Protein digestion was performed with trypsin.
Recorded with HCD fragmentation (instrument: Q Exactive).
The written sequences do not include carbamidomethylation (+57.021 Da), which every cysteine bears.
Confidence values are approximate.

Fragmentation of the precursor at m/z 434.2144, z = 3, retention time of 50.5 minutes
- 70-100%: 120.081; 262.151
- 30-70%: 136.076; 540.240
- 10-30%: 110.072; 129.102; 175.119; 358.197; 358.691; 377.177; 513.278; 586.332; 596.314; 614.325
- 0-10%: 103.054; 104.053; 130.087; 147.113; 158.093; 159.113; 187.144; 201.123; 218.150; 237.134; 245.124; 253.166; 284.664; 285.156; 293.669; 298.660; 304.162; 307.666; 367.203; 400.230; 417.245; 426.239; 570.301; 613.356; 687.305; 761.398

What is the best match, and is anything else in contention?
LRENTFYDSR (99%)

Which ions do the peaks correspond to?
120.081 = immonium F, 136.076 = immonium Y, 158.093 = y1-NH3, 175.119 = y1, 245.124 = y2-NH3, 253.166 = b2-NH3, 262.151 = y2, 298.660 = b5-H2O^2+, 307.666 = b5^2+, 377.177 = y3, 513.278 = b4, 540.240 = y4, 586.332 = a5, 596.314 = b5-H2O, 614.325 = b5, 687.305 = y5, 761.398 = b6

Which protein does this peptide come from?
Clathrin heavy chain (NEMVEDRAFT_v1g163153, A7RVC0), residues 895 to 904.

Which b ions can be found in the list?
b4, b5 and b6.

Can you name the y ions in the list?
y1, y2, y3, y4 and y5.